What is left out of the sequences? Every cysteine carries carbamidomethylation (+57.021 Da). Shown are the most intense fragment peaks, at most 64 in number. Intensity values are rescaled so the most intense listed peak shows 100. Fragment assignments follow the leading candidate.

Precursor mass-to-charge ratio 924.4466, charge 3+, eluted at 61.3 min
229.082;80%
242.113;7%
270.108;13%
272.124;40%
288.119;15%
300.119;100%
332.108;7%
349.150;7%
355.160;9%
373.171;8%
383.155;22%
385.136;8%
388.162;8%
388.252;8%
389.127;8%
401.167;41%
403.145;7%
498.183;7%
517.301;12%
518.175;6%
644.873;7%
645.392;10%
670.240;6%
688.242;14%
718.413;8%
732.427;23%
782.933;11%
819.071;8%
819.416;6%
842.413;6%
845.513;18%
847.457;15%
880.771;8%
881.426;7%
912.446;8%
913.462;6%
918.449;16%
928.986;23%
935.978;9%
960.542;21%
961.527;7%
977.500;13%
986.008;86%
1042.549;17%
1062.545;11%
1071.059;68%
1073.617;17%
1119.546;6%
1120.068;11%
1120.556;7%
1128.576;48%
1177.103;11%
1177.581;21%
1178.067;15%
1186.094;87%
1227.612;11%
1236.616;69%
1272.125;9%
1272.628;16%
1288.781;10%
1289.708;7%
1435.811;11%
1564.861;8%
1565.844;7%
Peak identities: 388.252 y3 +QLK; 517.301 y4 +E; 645.392 y5 +K; 732.427 y6 +S; 845.513 y7 +I; 960.542 y8 +D; 1073.617 y9 +L; 644.873 y11^2+ +SK; 1435.811 y12 +F; 718.413 y12^2+; 1564.861 y13 +E; 782.933 y13^2+; 847.457 y14^2+ +E; 928.986 y15^2+ +Y; 986.008 y16^2+ +N; 1042.549 y17^2+ +I; 1071.059 y18^2+ +G; 1128.576 y19^2+ +D; 1186.094 y20^2+ +D; 1236.616 y21^2+ +T; 1272.125 y22^2+ +A; 229.082 b2 +[Acetyl]-AD; 300.119 b3 +A; 401.167 b4 +T; 688.242 b7 +DDG; 977.500 y16-NH3^2+; 1062.545 y18-NH3^2+; 1120.068 y19-NH3^2+; 1177.581 y20-NH3^2+; 1227.612 y21-H2O^2+; 383.155 b4-H2O; 498.183 b5-H2O; 670.240 b7-H2O; 272.124 a3; 373.171 a4; 918.449 precursor-H2O^3+; 270.108 int. DAT-H2O; 288.119 int. DAT; 332.108 int. TDD; 403.145 int. DATD; 1272.628 y22^2+ isotope
Best match: [Acetyl]-ADATDDGINYEEFSKLDISKEQLK, probability 99%
Theoretical neutral mass: 2770.3185 Da
Matched intensity: 85%
Bond coverage: 19 of 23
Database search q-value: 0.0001
Observed mass: 2770.318 Da
Stretches of unproven order: A1-D2, S14-K15, Q22-K24

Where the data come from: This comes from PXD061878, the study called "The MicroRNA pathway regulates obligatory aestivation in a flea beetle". In terms of species, the sample is from Psylliodes chrysocephalus. Experimental condition: material: whole body, adult females (pool of 4). The digest was prepared with trypsin. Acquisition details: instrument Q Exactive, fragmentation HCD.